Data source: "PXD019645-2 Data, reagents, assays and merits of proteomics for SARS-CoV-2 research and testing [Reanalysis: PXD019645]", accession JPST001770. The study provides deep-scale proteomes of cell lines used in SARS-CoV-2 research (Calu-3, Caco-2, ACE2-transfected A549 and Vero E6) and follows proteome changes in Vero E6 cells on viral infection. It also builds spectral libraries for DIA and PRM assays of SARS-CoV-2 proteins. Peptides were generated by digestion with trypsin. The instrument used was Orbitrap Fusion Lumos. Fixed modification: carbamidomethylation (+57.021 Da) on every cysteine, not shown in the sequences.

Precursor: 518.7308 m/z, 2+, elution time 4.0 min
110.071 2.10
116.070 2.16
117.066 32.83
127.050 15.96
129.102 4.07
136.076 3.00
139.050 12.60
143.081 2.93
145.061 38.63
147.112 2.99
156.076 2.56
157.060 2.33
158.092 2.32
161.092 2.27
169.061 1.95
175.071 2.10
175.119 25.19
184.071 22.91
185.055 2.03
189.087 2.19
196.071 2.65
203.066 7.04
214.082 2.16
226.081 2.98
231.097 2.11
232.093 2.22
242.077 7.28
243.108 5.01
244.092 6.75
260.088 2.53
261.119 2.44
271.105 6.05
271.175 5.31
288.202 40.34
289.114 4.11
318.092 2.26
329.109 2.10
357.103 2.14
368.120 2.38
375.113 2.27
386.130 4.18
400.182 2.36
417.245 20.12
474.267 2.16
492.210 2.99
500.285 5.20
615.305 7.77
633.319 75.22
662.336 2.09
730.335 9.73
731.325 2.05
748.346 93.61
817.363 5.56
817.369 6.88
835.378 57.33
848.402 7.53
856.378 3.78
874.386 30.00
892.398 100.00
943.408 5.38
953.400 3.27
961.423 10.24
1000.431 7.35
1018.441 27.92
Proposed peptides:
  GSGSDDTELR 99%
Chemical formula: C39H65N13O20
Calculated monoisotopic mass: 1035.4469 Da
Matched intensity: 83%
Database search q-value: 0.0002
Peak identities: 117.066 is a2; 127.050 is b2-H2O; 145.061 is b2; 158.092 is y1-NH3; 175.071 is internal-SD-CO; 175.119 is y1; 184.071 is b3-H2O; 185.055 is internal-SD-H2O; 203.066 is internal-SD; 214.082 is internal-SGS-H2O; 231.097 is internal-TE; 232.093 is internal-SGS; 242.077 is internal-GSD-H2O; 260.088 is internal-GSD; 261.119 is a4; 271.105 is b4-H2O; 271.175 is y2-NH3; 288.202 is y2; 289.114 is b4; 318.092 is internal-SDD; 375.113 is internal-GSDD; 386.130 is b5-H2O; 417.245 is y3; 500.285 is y4-H2O; 615.305 is y5-H2O; 633.319 is y5; 730.335 is y6-H2O; 731.325 is y6-NH3; 748.346 is y6; 817.369 is y7-H2O; 835.378 is y7; 874.386 is y8-H2O; 892.398 is y8; 961.423 is y9-H2O